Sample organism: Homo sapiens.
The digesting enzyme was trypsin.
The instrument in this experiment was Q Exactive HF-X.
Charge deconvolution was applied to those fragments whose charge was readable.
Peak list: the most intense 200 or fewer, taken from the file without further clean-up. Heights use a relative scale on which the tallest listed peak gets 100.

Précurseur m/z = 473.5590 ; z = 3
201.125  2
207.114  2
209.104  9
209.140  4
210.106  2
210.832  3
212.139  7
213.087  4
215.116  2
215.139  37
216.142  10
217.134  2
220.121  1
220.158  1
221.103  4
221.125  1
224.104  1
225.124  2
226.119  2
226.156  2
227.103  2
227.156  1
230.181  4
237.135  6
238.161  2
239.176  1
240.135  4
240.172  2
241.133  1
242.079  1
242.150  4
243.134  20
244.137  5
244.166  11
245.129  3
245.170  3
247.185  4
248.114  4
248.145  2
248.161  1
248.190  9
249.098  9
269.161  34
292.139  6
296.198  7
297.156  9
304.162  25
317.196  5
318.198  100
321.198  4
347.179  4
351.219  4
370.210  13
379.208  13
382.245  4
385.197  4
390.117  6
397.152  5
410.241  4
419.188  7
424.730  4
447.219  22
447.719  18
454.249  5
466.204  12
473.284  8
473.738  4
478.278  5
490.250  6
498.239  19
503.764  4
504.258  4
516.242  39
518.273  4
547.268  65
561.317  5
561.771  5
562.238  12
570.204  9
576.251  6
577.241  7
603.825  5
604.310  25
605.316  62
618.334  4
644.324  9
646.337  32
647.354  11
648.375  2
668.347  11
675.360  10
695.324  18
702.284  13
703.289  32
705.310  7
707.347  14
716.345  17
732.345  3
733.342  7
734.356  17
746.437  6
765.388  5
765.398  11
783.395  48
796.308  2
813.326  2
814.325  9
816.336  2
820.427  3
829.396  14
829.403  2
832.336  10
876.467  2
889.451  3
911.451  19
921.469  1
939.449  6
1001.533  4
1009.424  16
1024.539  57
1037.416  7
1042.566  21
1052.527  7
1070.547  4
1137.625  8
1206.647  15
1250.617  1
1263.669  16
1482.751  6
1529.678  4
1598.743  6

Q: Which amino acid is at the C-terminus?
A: R (arginine).

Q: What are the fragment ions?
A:
318.198,y2
490.250,y4
547.268,y5
646.337,y6
783.395,y7
911.451,y8
1024.539,y9
1137.625,y10
765.388,y7-H2O
503.764,y9-H2O(2+)
504.258,y9-NH3(2+)
1206.647,y11-H3PO4
603.825,y11-H3PO4(2+)
1263.669,y12-H3PO4
297.156,b4-H3PO4
410.241,b5-H3PO4
675.360,b7-H3PO4
379.208,int(LQH)
478.278,int(LQHV)

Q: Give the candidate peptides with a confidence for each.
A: GGS(+79.97)LLQHVGGDHR(+6.02)
Probability: 99%

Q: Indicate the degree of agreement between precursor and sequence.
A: The m/z should be 473.5592 in theory, so the error is -0.5 ppm.

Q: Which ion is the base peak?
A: m/z: 318.198 | Ion: y2 | Description: the last 2 residues (HR), charge 1+